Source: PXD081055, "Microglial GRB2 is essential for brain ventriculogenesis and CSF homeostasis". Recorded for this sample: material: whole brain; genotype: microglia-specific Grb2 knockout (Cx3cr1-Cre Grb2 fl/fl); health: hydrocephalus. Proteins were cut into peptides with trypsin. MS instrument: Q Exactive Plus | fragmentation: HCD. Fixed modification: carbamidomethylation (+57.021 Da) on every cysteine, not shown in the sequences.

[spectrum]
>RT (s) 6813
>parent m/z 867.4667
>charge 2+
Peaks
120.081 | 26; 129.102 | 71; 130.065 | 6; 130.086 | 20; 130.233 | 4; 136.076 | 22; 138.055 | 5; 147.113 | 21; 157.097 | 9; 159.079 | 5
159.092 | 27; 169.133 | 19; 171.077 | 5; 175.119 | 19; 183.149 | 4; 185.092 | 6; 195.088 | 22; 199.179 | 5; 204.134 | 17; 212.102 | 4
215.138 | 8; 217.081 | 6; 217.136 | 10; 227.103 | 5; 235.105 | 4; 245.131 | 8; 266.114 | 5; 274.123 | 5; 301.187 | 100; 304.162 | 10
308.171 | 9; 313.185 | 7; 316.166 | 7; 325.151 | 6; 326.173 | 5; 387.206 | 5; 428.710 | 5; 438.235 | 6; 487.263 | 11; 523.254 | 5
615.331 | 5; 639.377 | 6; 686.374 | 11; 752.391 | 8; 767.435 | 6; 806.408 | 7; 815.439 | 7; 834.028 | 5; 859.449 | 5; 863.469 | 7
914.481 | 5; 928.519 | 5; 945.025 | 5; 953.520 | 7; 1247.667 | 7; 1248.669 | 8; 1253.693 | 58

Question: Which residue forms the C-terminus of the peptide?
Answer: The residue is lysine (K).

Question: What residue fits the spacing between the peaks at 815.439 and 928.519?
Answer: Observed 113.080, residue mass 113.084, matched to leucine or isoleucine (L/I).

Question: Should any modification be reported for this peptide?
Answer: Yes - cyclisation to pyroglutamate on the N-terminus.

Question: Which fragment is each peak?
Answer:
ion	m/z
y1	147.113
y2	204.134
y3	301.187
y4	487.263
y5	615.331
y7	815.439
y8	928.519
y11	1253.693
b3	266.114
b8	806.408
b12	1247.667
y1-H2O	129.102
y1-NH3	130.086
int PS-CO	157.097
int PS	185.092
int PE	227.103
int PSK	313.185
int PEV	326.173
imm. W	159.092
b12 iso1	1248.669

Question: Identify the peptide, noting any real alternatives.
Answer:
1. [Gln->pyro-Glu]-QGPSKPEVLSIQWPGK (near certain)

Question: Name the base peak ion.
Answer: It is y3 at m/z 301.187: the last 3 residues (PGK), charge 1+.

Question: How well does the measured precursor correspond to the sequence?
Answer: The error is +2.3 ppm, given a calculated m/z of 867.4647.

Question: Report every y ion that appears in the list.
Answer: y1, y2, y3, y4, y5, y7, y8 and y11.